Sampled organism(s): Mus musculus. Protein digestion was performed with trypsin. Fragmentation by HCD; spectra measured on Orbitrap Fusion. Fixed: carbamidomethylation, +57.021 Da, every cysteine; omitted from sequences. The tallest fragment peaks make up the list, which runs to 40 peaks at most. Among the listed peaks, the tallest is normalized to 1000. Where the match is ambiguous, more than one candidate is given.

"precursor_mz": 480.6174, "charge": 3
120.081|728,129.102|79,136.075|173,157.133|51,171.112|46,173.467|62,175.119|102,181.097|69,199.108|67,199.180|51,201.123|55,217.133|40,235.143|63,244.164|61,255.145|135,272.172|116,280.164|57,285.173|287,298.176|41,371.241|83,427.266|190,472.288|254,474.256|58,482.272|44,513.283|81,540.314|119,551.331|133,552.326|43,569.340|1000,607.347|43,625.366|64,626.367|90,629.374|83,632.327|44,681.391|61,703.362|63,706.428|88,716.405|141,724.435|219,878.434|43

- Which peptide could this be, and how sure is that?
  ALK(+114.04)PTVFPTVPR - 0.99

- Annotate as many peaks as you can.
  120.08 F immonium, 157.13 a2, 171.11 int PT-CO, 175.12 y1, 181.10 int PT-H2O, 199.11 int PT, 201.12 int TV, 255.15 y2-NH3, 272.17 y2, 280.16 int PTV-H2O, 285.17 y5++, 298.18 int PTV, 371.24 y3, 427.27 b3, 472.29 y4, 540.31 int K(+114.04)PTV, 551.33 y5-H2O, 569.34 y5, 625.37 b5, 706.43 b6-H2O, 716.41 y6, 724.44 b6

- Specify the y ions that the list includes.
  y1, y2, y3, y4, y5 and y6.

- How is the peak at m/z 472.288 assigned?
  At m/z 472.288 the ion is y4, which denotes the last 4 residues (TVPR), charge 1+.

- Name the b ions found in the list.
  b3, b5 and b6.

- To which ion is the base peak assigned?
  The signal at m/z 569.340 corresponds to y5, namely the last 5 residues (PTVPR), charge 1+.